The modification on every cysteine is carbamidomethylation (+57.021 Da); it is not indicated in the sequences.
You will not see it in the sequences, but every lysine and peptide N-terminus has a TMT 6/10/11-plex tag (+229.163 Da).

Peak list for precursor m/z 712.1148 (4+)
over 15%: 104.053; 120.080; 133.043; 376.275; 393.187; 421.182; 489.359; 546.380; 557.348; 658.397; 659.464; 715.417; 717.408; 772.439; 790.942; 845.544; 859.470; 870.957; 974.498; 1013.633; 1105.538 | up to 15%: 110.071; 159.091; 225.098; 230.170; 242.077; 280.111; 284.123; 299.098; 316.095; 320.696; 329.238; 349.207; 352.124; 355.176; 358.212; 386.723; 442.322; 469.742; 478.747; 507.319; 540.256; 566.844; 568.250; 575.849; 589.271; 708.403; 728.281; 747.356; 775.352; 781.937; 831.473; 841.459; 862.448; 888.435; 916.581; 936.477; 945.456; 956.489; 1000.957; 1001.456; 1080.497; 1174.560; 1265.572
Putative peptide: VLDTGGSDMCFPADHPAWLGLK
P(correct): 99%
PTMs: only the fixed ones
Calculated mass: 2844.4345 Da
Error: -1.5 ppm
Explained intensity: 84%
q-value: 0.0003
Protein: Putative thiamin pyrophosphate binding protein (CTHT_0021400, G0S3I7)
Organism: Chaetomium thermophilum
Measured neutral mass: 2844.430 Da
Annotation: 376.275 = y1, 489.359 = y2, 546.380 = y3, 659.464 = y4, 845.544 = y5, 916.581 = y6, 1013.633 = y7, 507.319 = y7(2+), 575.849 = y8(2+), 717.408 = y11(2+), 790.942 = y12(2+), 870.957 = y13(2+), 936.477 = y14(2+), 329.238 = b1, 442.322 = b2, 557.348 = b3, 658.397 = b4, 715.417 = b5, 772.439 = b6, 859.470 = b7, 974.498 = b8, 1105.538 = b9, 1265.572 = b10, 1000.957 = b17(2+), 708.403 = y11-18(2+), 781.937 = y12-18(2+), 862.448 = y13-17(2+), 841.459 = b7-18, 956.489 = b8-18, 831.473 = a7, 284.123 = internal-PAD, 355.176 = internal-PAW, 421.182 = internal-PADH, 589.271 = internal-PADHPA, 104.053 = Imm-M, 110.071 = Imm-H, 120.080 = Imm-F, 133.043 = Imm-C(cam), 159.091 = Imm-W, 230.170 = tag ion, 1001.456 = b17(2+) iso1

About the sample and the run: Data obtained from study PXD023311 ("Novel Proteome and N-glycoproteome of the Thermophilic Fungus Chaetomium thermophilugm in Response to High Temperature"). The sample comes from Thermochaetoides thermophila. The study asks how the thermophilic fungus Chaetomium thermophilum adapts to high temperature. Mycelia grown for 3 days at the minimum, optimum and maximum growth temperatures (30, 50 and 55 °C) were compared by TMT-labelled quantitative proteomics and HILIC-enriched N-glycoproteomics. Sample details: strain: CGMCC 3.17990; material: mycelium; medium: CCM medium; time: 3 days growth; temperature: 30, 50 and 55 °C mixed in one TMT set; fraction: 7. Proteolysis was carried out with trypsin. Instrument: Q Exactive Plus; fragmentation: HCD.